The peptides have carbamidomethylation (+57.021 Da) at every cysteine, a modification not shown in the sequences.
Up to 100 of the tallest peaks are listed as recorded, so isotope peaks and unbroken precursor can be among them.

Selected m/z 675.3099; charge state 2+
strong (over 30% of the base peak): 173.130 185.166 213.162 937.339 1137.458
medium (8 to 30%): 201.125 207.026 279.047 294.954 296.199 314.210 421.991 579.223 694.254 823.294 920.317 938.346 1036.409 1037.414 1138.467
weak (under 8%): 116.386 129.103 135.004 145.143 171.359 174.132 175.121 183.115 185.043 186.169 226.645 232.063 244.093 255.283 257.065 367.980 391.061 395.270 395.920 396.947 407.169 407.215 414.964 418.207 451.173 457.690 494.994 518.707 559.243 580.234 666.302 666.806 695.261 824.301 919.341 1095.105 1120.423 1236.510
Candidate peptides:
* LVTVNEDCN[Deamidated]ER (99%)
PTMs: deamidation on N9 | Mass error: +9.1 ppm | Bonds covered: 7 of 10 | Protein: Translin-associated factor X-interacting protein 1 (TSNAXIP1, Q2TAA8) | Location: 123-133 | Protein's organism: Homo sapiens | Precursor neutral mass: 1348.605 Da
Interpreted peaks: 175.121 [y1], 579.223 [y4], 694.254 [y5], 823.294 [y6], 937.339 [y7], 1036.409 [y8], 518.707 [y8^2], 1137.458 [y9], 213.162 [b2], 314.210 [b3], 920.317 [y7-17], 1120.423 [y9-17], 296.199 [b3-18], 395.270 [b4-18], 185.166 [a2], 666.302 [p-18^2], 173.130 [int(VT-28)], 183.115 [int(VT-18)], 201.125 [int(VT)], 244.093 [int(NE)], 174.132 [int(VT-28)+i], 186.169 [a2+i], 666.806 [p-18^2+i], 695.261 [y5+i], 824.301 [y6+i], 938.346 [y7+i], 1037.414 [y8+i], 1138.467 [y9+i]

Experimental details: Organism: Homo sapiens. For digestion, trypsin was used. How were the ions fragmented? By HCD.